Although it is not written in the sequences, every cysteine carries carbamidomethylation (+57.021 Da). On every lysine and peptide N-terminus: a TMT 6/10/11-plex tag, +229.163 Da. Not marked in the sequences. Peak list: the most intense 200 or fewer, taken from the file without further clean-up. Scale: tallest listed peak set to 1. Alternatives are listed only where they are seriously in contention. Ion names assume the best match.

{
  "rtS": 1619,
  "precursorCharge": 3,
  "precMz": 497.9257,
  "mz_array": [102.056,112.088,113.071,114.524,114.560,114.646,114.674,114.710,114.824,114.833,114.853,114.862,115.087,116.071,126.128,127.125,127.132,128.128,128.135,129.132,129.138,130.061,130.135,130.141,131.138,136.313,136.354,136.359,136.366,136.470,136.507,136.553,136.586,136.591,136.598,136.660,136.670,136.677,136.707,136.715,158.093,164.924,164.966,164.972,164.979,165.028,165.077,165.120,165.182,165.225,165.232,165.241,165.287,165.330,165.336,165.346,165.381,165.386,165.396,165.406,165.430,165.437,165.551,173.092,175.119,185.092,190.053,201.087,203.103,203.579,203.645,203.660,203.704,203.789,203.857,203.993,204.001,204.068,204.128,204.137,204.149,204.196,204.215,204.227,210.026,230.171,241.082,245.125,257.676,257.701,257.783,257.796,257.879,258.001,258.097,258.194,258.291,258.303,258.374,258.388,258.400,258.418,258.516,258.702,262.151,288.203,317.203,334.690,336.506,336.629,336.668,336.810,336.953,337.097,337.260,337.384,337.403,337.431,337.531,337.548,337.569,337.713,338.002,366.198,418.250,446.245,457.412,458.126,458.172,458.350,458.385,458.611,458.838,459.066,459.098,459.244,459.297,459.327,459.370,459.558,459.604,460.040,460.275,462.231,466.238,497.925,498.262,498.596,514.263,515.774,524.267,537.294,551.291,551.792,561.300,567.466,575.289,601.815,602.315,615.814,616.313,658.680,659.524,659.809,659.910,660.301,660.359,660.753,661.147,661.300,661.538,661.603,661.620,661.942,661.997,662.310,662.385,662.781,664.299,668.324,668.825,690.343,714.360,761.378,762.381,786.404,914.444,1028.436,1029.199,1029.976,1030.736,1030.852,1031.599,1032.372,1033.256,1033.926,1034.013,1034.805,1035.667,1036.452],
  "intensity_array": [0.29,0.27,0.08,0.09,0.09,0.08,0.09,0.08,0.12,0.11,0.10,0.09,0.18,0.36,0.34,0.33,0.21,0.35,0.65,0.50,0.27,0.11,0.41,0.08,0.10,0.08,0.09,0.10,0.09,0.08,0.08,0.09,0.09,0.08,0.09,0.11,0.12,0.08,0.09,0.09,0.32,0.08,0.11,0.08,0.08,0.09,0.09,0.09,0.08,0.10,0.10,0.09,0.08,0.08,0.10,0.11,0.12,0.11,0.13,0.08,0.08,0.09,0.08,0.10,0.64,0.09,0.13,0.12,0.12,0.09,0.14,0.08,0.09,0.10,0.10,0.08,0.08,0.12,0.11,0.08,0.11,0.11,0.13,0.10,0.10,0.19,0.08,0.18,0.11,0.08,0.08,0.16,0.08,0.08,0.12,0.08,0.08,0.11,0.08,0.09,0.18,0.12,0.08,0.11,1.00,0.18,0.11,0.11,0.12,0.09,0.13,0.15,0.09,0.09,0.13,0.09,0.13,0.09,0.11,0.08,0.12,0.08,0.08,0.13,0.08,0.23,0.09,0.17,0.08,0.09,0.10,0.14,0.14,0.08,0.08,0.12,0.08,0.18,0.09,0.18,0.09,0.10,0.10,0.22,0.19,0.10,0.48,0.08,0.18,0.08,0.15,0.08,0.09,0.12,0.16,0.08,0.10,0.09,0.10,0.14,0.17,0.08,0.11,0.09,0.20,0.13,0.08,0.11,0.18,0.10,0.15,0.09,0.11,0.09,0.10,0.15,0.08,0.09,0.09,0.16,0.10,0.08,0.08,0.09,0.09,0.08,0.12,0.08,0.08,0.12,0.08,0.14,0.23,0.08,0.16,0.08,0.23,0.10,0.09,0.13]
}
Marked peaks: y1 +R at 175.119 | y2 +S at 262.151 | y4 +AE at 462.231 | y5 +V at 561.300 | y6 +E at 690.343 | y7 +A at 761.378 | y8^2+ +R at 459.244 | b1 +S at 317.203 | b2 +E at 446.245 | b3 +E at 575.289 | b4^2+ +R at 366.198 | b6^2+ +AE at 466.238 | b7^2+ +V at 515.774 | b8^2+ +A at 551.291 | b9^2+ +E at 615.814 | y1-NH3 at 158.093 | y2-NH3 at 245.125 | y6-H2O^2+ at 336.668 | b4-NH3 at 714.360 | b6-NH3 at 914.444 | a2 at 418.250 | precursor^3+ at 497.925 | E immonium at 102.056 | R-NH3 immonium at 112.088 | whole tag at 230.171 | tag reporter at 126.128 | tag reporter at 127.125 | tag reporter at 127.132 | tag reporter at 128.128 | tag reporter at 128.135 | tag reporter at 129.132 | tag reporter at 129.138 | tag reporter at 130.135 | tag reporter at 130.141 | tag reporter at 131.138 | b8^2+ isotope at 551.792 | b9^2+ isotope at 616.313 | y7 isotope at 762.381
Peptide: SEERAEVAESR
Estimated probability: 0.99
Modified residues: only the fixed ones
Monoisotopic mass: 1490.7528 Da
Mass error: +1.7 ppm
Cleavages seen: 10 of 10
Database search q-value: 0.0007
Precursor neutral mass: 1490.755 Da
Order taken from the database: none

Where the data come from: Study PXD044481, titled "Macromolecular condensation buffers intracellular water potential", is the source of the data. Species of origin: Mus musculus. The sample: material: primary lung fibroblasts; tmt channels: control, hypoosmotic, hyperosmotic, low temperature, high temperature (duplicates) mixed in one run. Digestion: trypsin. Spectra were recorded on Q Exactive using HCD fragmentation.